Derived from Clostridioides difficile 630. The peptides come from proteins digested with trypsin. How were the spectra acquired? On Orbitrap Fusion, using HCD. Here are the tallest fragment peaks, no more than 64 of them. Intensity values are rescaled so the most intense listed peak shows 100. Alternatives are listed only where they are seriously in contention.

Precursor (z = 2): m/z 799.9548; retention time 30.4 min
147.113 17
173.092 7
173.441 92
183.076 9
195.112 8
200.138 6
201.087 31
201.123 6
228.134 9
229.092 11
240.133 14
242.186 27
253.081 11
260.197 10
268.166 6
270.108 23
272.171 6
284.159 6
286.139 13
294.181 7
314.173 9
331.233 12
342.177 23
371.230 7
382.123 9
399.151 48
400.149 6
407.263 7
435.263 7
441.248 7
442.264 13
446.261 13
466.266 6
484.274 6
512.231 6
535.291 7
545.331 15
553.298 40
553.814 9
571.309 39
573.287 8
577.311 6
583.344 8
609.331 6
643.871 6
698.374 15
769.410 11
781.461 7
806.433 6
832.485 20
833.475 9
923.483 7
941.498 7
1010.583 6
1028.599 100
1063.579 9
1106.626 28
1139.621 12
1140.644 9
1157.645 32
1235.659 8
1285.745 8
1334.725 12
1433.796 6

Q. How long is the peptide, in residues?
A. The peptide has 15 residues.

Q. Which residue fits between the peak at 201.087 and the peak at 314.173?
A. The gap is 113.086, which matches leucine or isoleucine (L/I), residue mass 113.084.

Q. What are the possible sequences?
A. {"EALKEPVSSIVDAIK": "99%"}

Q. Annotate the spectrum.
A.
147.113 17 y1+
173.092 7 a2+
173.441 92 ?
183.076 9 b2-H2O+
195.112 8 ?
200.138 6 ?
201.087 31 b2+
201.123 6 int(SI)
228.134 9 ?
229.092 11 ?
240.133 14 ?
242.186 27 y2-H2O+
253.081 11 ?
260.197 10 y2+
268.166 6 ?
270.108 23 ?
272.171 6 ?
284.159 6 int(PVS)
286.139 13 int(VDA)
294.181 7 ?
314.173 9 b3+
331.233 12 y3+
342.177 23 ?
371.230 7 int(LKE)
382.123 9 ?
399.151 48 ?
400.149 6 ?
407.263 7 ?
435.263 7 ?
441.248 7 ?
442.264 13 b4+
446.261 13 y4+
466.266 6 ?
484.274 6 int(PVSSI)
512.231 6 ?
535.291 7 ?
545.331 15 y5+
553.298 40 b5-H2O+
553.814 9 ?
571.309 39 b5+
573.287 8 ?
577.311 6 ?
583.344 8 int(PVSSIV)
609.331 6 ?
643.871 6 ?
698.374 15 ?
769.410 11 ?
781.461 7 ?
806.433 6 ?
832.485 20 y8+
833.475 9 ?
923.483 7 b9-H2O+
941.498 7 b9+
1010.583 6 y10-H2O+
1028.599 100 y10+
1063.579 9 ?
1106.626 28 ?
1139.621 12 y11-H2O+
1140.644 9 ?
1157.645 32 y11+
1235.659 8 ?
1285.745 8 y12+
1334.725 12 ?
1433.796 6 ?